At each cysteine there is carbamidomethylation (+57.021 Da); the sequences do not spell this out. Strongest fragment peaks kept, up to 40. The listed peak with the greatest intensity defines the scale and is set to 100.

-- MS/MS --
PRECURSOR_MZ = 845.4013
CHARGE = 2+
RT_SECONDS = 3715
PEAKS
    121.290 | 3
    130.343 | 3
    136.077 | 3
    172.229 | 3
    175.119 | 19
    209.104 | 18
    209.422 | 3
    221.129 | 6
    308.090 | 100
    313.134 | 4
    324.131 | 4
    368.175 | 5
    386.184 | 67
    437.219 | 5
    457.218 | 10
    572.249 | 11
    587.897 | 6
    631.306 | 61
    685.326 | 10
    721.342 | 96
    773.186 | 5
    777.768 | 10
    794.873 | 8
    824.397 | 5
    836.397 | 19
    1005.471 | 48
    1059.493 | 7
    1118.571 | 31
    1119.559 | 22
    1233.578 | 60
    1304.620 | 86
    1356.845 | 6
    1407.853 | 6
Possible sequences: {"TFHADICTLPETER": "99%"}
Monoisotopic mass: 1688.7828 Da; Precursor mass error: +3.1 ppm; Cleavages seen: 8 of 13; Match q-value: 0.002; Protein: Albumin (ALB, P49065); Residues: 532-545; Protein's organism: Oryctolagus cuniculus; Measured neutral mass: 1688.788 Da; Residues the ladder does not order: C7-L9, P10-E13
Ions assigned:
721.342 → y12(2+)
1304.620 → y11
386.184 → b3
631.306 → y5
1233.578 → y10
1005.471 → y8
836.397 → precursor-18(2+)
175.119 → y1
209.104 → int(HA)
572.249 → b5
685.326 → b6
457.218 → b4
794.873 → y13(2+)
1059.493 → b9
221.129 → a2
437.219 → int(HADI)
368.175 → b3-18
324.131 → int(HAD)

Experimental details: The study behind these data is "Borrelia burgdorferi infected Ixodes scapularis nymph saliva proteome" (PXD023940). Saliva collected into 2% pilocarpine-PBS; about 2 µg protein digested in-solution with trypsin in 2 M urea, reduced with TCEP, alkylated with iodoacetamide; nanoflow LC-MS/MS on a Q Exactive; spectral counting (NSAF). Sample conditions: organism: Ixodes scapularis; material: saliva. Proteins were cut into peptides with trypsin. The measurements were made on Q Exactive.